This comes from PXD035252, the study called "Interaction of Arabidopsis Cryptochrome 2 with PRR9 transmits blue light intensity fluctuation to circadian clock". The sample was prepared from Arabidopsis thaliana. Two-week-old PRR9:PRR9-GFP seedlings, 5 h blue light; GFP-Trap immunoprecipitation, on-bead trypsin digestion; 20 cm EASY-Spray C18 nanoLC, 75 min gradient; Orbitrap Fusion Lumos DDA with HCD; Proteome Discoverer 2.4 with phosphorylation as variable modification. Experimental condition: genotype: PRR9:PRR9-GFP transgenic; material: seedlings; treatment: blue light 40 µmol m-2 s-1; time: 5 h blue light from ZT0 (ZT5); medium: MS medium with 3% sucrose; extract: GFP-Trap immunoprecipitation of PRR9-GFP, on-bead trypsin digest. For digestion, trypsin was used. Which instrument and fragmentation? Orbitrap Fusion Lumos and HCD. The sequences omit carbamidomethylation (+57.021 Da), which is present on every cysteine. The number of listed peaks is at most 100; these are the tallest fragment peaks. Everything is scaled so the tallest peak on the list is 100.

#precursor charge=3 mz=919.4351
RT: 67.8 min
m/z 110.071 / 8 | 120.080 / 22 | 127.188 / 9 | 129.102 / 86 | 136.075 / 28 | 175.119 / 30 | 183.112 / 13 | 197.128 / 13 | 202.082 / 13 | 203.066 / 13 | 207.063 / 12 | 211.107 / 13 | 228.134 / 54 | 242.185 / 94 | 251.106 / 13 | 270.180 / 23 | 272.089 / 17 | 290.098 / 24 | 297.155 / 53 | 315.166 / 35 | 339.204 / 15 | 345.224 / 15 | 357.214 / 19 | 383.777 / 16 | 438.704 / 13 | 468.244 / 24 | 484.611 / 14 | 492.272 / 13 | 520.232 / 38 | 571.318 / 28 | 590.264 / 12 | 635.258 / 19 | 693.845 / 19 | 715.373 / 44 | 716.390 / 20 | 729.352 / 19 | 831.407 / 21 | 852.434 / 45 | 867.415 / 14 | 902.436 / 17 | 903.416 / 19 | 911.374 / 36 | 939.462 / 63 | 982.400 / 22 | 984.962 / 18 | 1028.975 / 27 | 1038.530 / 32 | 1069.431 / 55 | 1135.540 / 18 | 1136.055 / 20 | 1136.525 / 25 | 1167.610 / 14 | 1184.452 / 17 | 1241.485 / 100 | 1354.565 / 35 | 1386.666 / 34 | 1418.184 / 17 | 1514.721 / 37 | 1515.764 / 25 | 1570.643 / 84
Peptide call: LNSVASESYGSFGAGYQVSHGSPEAVR, confident, 99%
Calculated monoisotopic mass: 2755.2838 Da; Bond coverage: 15 of 26; Measured neutral mass: 2755.283 Da
Matched peaks: 110.071 = H immonium, 120.080 = F immonium, 136.075 = Y immonium, 175.119 = y1+, 202.082 = int(NS), 211.107 = b2-NH3+, 228.134 = b2+, 297.155 = b3-H2O+, 315.166 = b3+, 345.224 = y3+, 468.244 = b5-NH3+, 571.318 = y5+, 693.845 = y13++, 715.373 = y7+, 729.352 = y14++, 831.407 = y16++, 852.434 = y8+, 939.462 = y9+, 984.962 = y19++, 1038.530 = y10+, 1136.525 = y22++, 1386.666 = y13+, 1514.721 = y15+